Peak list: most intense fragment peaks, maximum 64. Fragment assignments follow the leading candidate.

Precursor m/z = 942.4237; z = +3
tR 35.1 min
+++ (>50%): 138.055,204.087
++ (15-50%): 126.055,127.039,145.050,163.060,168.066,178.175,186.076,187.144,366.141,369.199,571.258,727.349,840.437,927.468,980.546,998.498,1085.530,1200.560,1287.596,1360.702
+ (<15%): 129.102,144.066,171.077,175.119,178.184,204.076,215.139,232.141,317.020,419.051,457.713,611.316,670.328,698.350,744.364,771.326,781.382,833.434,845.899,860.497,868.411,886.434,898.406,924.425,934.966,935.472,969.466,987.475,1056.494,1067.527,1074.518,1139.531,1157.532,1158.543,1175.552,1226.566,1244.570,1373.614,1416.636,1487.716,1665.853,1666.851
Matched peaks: y1 = 175.119; y2 = 232.141; y3 = 369.199; y5 = 571.258; y6 = 670.328; y7 = 727.349; y8 = 840.437; y9 = 927.468; y10 = 998.498; y11 = 1085.530; y12 = 1200.560; y13 = 1287.596; y14 = 1416.636; b2 = 215.139; b6 = 611.316; b7 = 698.350; b9 = 886.434; b10 = 987.475; b11 = 1074.518; b12 = 1175.552; y11-H2O = 1067.527; b8-H2O = 781.382; b9-H2O = 868.411; b10-H2O = 969.466; b11-H2O = 1056.494; b13-H2O = 1244.570; a2 = 187.144
ID: TITSAHSTSTSTSM(ox)ESDSASLGVSDHGR (confidence 99%)
PTMs: oxidation on M14 | Theoretical neutral mass: 2824.2417 Da | Explained intensity: 39% | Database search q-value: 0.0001 | Protein: Brefeldin A-inhibited guanine nucleotide-exchange protein 3 (Arfgef3, Q3UGY8) | Organism: Mus musculus | Neutral mass: 2824.249 Da | Stretches of unproven order: T1-I2, T3-H6, T8-S9, S13-M14, S24-D25

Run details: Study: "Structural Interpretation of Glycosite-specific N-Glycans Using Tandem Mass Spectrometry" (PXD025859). The study develops StrucGP, an algorithm for interpreting site-specific N-glycan structures on intact glycopeptides from tandem mass spectra. Intact glycopeptides from mouse brain, Drosophila cells and a mixture of four standard glycoproteins were analysed, using different combinations of desalting and enrichment columns and exoglycosidase digestions (sialidase, fucosidase, hexosaminidase, galactosidase) to validate the structure assignments. Recorded for this sample: organism: Mus musculus; material: brain; treatment: hexosaminidase. Peptides were produced with trypsin as the protease. Instrument: Orbitrap Fusion Lumos; fragmentation: HCD.